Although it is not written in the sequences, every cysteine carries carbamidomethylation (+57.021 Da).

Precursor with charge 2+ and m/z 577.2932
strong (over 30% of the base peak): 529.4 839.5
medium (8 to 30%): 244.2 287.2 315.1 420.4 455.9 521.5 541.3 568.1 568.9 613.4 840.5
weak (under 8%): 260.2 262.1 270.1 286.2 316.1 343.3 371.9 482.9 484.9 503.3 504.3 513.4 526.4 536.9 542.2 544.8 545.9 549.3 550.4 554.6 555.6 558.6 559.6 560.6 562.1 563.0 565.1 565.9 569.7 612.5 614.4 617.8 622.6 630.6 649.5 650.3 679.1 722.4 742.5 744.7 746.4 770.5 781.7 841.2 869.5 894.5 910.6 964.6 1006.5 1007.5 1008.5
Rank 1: GADAPEPQQIK (prob. 0.99)
Modified residues: none
Molecular formula: C49H80N14O18
Precursor error: -4.9 ppm
Explained intensity: 40%
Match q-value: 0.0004
Organism: Chlamydomonas reinhardtii
Measured neutral mass: 1152.572 Da
Ions assigned:
- 244.2: b3
- 287.2: a4
- 315.1: b4
- 420.4: y7 2+
- 455.9: y8 2+
- 541.3: b6
- 542.2: b6 13C
- 613.4: y5
- 614.4: y5 13C
- 742.5: y6
- 839.5: y7
- 840.5: y7 13C
- 894.5: b9
- 910.6: y8

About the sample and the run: The sample was taken from Chlamydomonas reinhardtii. Conditions of this sample: run type: fraction series; strain: UTEX 2337 (cell wall-less); material: whole cells; extract: nuclear extract (CelLytic PN kit); method: size exclusion fractionation (BioSep-SEC-s4000), Orbitrap Fusion; fraction: 34. The enzyme used for digestion was trypsin. Fragment masses are of low resolution, good to about 0.5 m/z.